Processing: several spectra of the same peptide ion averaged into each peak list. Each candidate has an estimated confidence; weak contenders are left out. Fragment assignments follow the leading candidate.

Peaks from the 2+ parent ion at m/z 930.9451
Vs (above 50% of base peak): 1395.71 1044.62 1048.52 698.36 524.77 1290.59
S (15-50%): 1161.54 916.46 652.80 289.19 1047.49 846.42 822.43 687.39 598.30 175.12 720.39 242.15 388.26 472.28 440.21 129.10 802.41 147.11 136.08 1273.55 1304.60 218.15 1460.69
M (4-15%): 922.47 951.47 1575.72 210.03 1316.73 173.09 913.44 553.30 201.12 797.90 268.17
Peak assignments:
147.11 → y1 +K
218.15 → y2 +A
289.19 → y3 +A
388.26 → y4 +V
687.39 → y7 +PAM
802.41 → y8 +S(fo)
916.46 → y9 +N
1047.49 → y10 +M
1161.54 → y11 +N
1290.59 → y12 +E
1460.69 → y14 +GL
1575.72 → y15 +D
173.09 → b2 +AT
129.10 → y1-H2O
201.12 → y2-NH3
1273.55 → y12-NH3
268.17 → b3-H2O
440.21 → b5-H2O
553.30 → b6-H2O
242.15 → int VAA
Top candidate: ATIDGLENMNS(fo)PAMVAAK
Confidence: almost certain, 99%
Modified residues: formylation on S11
Chemical formula: C77H129N21O28S2
Monoisotopic mass: 1859.8757 Da

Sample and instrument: Source organism: Escherichia coli. The spectra were recorded with HCD fragmentation.